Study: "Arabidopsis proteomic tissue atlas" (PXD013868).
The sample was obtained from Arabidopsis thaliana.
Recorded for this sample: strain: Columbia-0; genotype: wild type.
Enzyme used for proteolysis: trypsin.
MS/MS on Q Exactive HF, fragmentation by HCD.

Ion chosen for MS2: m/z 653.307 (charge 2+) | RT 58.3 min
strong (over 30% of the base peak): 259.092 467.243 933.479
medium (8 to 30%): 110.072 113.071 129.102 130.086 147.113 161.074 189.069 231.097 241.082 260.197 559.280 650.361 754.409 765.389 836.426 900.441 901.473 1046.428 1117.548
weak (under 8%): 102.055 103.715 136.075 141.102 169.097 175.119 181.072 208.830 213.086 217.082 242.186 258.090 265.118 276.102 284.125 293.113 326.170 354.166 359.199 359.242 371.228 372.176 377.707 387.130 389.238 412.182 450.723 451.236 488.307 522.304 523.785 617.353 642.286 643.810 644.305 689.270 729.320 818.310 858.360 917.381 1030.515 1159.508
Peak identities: 147.113 = y1 +K, 260.197 = y2 +L, 389.238 = y3 +E, 488.307 = y4 +V, 617.353 = y5 +E, 754.409 = y6 +H, 377.707 = y6(2+), 901.473 = y7 +F, 451.236 = y7(2+), 1030.515 = y8 +E, 1117.548 = y9 +S, 559.280 = y9(2+), 189.069 = b2 +GM, 276.102 = b3 +S, 689.270 = b6 +EFH, 818.310 = b7 +E, 917.381 = b8 +V, 1046.428 = b9 +E, 1159.508 = b10 +L, 129.102 = y1-H2O, 130.086 = y1-NH3, 242.186 = y2-H2O, 371.228 = y3-H2O, 258.090 = b3-H2O, 387.130 = b4-H2O, 161.074 = a2, 644.305 = p-H2O(2+), 102.055 = E immonium, 110.072 = H immonium
Call: GMSEFHEVELK
Match probability: 90%
PTMs: none
Chemical formula: C57H88N14O19S
Matched intensity: 30%
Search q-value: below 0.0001
Protein's organism: Arabidopsis thaliana
Observed mass: 1304.599 Da
Order not fixed by the main ion series: G1-M2
Probably co-isolated: EEIPADQYALR (2+, m/z 652.83): 175.119 = y1, 259.092 = b2, 359.242 = y3, 372.176 = b3, 522.304 = y4, 650.361 = y5, 765.389 = y6, 836.426 = y7, 933.479 = y8